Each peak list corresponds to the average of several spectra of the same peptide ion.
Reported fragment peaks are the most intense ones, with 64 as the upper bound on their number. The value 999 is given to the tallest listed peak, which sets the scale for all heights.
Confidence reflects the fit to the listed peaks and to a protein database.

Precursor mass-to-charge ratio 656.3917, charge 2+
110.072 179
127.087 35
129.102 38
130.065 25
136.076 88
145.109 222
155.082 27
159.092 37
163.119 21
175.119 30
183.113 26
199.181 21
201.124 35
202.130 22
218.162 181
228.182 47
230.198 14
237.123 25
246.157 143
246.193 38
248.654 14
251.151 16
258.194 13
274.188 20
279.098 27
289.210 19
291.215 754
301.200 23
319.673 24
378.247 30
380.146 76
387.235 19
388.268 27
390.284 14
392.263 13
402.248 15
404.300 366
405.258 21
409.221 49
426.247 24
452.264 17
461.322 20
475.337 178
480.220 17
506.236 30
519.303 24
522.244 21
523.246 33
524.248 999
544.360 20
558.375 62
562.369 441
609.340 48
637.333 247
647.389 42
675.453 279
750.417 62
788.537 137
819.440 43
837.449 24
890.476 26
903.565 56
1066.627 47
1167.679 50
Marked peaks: 136.076 [imm Y]; 145.109 [tag ion]; 183.113 [IS-H2O internal]; 201.124 [IS internal]; 218.162 [a1]; 246.157 [b1]; 274.188 [y1-NH3]; 279.098 [YD internal]; 291.215 [y1]; 404.300 [y2]; 409.221 [b2]; 475.337 [y3]; 506.236 [b3-H2O]; 524.248 [b3]; 544.360 [y4-H2O]; 562.369 [y4]; 609.340 [a4]; 637.333 [b4]; 647.389 [precursor-H2O^2+]; 675.453 [y5]; 750.417 [b5]; 788.537 [y6]; 819.440 [b6-H2O]; 837.449 [b6]; 890.476 [b7-H2O]; 903.565 [y7]; 1066.627 [y8]
Candidates:
* [iTRAQ4plex]-TYDIISALK[iTRAQ4plex] (prob. 0.99)
Mods: an iTRAQ 4-plex tag on the N-terminus and an iTRAQ 4-plex tag on K9 | Molecular formula: C55[13C]6H102N12[15N]2O17 | Explained intensity: 80% | Bond coverage: 8 of 8 | Residues the ladder does not order: none

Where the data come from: The material is from Plasmodium falciparum. Fragmentation by HCD.